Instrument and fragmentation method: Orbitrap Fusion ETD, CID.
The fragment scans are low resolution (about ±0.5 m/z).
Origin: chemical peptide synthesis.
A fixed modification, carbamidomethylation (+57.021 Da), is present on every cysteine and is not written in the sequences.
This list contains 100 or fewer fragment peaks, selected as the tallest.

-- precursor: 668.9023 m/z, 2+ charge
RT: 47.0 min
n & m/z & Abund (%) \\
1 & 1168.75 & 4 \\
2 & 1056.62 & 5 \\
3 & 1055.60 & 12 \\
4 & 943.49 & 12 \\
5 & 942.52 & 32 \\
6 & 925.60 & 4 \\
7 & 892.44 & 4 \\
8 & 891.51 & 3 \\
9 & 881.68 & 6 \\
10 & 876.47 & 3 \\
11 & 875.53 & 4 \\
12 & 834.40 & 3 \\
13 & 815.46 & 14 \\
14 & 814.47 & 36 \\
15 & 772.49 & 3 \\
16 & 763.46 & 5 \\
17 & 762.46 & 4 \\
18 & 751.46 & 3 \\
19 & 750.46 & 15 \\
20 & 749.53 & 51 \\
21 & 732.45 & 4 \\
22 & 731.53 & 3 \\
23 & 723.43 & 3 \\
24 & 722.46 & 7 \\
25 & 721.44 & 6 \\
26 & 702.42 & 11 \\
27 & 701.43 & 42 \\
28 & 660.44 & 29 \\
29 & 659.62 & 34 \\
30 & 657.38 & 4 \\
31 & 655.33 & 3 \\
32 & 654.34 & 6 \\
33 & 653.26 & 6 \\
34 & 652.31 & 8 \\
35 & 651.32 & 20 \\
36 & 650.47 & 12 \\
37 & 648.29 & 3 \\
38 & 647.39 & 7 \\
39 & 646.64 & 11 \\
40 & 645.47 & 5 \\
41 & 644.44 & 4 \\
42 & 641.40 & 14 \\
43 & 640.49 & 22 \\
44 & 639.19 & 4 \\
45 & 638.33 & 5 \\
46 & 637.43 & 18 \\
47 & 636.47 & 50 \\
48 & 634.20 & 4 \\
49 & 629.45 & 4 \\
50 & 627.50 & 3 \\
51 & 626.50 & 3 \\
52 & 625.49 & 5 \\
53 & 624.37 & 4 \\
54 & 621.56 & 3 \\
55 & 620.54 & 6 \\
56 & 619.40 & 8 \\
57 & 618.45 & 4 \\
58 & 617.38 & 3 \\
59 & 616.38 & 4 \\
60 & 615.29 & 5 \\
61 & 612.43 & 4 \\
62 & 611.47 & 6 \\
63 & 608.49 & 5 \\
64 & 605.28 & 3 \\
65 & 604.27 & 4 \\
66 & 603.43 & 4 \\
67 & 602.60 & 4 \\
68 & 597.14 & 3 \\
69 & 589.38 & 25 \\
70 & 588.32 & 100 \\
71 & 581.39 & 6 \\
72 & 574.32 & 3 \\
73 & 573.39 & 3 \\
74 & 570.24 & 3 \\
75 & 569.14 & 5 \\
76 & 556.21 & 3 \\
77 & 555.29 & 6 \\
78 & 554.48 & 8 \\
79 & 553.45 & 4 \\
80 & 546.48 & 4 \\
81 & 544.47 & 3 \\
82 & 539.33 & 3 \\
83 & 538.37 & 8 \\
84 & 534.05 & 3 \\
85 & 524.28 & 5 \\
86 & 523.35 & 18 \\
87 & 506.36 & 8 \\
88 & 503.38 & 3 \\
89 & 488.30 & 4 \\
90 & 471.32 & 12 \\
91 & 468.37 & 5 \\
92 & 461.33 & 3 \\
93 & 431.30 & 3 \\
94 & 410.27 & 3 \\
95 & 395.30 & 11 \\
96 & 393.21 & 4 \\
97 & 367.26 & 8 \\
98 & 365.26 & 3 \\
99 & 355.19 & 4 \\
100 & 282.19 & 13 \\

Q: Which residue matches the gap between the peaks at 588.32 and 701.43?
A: The residue mass of leucine or isoleucine (L/I) is 113.08, which matches the gap of 113.11.

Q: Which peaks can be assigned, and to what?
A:
| m/z | ion |
|---|---|
| 282.19 | b3 |
| 367.26 | a4 |
| 395.30 | b4 |
| 506.36 | b5-NH3 |
| 523.35 | b5 |
| 524.28 | b5+i |
| 588.32 | y6 |
| 589.38 | y6+i |
| 618.45 | b6-H2O |
| 619.40 | b6-NH3 |
| 636.47 | b6 |
| 637.43 | b6+i |
| 659.62 | prec-H2O²⁺ |
| 701.43 | y7 |
| 702.42 | y7+i |
| 731.53 | b7-H2O |
| 732.45 | b7-NH3 |
| 749.53 | b7 |
| 750.46 | b7+i |
| 814.47 | y8 |
| 815.46 | y8+i |
| 942.52 | y9 |
| 943.49 | y9+i |
| 1055.60 | y10 |
| 1056.62 | y10+i |
| 1168.75 | y11 |

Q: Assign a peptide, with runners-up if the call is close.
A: PALLQLIPASGTR (99%)